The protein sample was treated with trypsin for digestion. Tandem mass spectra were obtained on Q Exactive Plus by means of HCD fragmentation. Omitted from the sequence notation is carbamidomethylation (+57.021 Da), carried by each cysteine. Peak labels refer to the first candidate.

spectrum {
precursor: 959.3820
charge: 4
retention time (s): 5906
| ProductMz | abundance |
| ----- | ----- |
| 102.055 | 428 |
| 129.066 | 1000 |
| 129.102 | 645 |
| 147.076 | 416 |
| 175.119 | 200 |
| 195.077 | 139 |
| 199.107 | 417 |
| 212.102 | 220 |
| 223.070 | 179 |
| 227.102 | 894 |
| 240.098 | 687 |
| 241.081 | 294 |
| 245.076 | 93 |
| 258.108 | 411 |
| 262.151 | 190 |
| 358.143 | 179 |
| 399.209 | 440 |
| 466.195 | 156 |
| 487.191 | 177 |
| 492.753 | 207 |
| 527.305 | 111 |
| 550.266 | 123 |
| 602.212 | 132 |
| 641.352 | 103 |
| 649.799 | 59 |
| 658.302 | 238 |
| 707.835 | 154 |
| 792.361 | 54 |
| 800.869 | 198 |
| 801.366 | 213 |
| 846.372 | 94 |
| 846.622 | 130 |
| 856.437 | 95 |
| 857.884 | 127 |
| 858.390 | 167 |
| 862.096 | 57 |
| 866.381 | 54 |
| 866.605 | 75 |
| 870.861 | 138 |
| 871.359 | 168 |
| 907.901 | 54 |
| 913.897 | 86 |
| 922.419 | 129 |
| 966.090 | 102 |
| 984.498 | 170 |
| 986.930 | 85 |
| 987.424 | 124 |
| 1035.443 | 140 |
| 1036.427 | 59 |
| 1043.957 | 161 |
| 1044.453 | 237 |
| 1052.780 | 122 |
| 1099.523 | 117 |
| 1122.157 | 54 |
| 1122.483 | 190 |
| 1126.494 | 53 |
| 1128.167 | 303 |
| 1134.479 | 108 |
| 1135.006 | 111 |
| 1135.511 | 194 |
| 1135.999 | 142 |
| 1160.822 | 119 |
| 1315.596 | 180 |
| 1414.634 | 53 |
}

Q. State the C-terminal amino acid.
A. Arginine (R)

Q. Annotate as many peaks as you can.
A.
175.12: y1
262.15: y2
399.21: y3
527.31: y4
641.35: y5
856.44: y7
984.50: y8
492.75: y8++
1099.52: y9
550.27: y9++
1315.60: y11
658.30: y11++
707.84: y12++
800.87: y14++
857.88: y15++
922.42: y16++
986.93: y17++
1043.96: y18++
258.11: b2
792.36: y14-NH3++
913.90: y16-NH3++
1035.44: y18-NH3++
1135.01: y20-H3PO4++
240.10: b2-H2O
241.08: b2-NH3
466.20: b4-H2O
102.06: a1
199.11: internal PE-CO
227.10: internal PE
245.08: internal ED
358.14: internal PEM
602.21: internal PEMED
801.37: y14++ isotope
858.39: y15++ isotope
987.42: y17++ isotope
1044.45: y18++ isotope
1135.51: y20-H3PO4++ isotope

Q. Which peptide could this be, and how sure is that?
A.
- EQPEMEDANS(ph)EKS(ph)INEENGEVSEDQSQNKHSR - 99%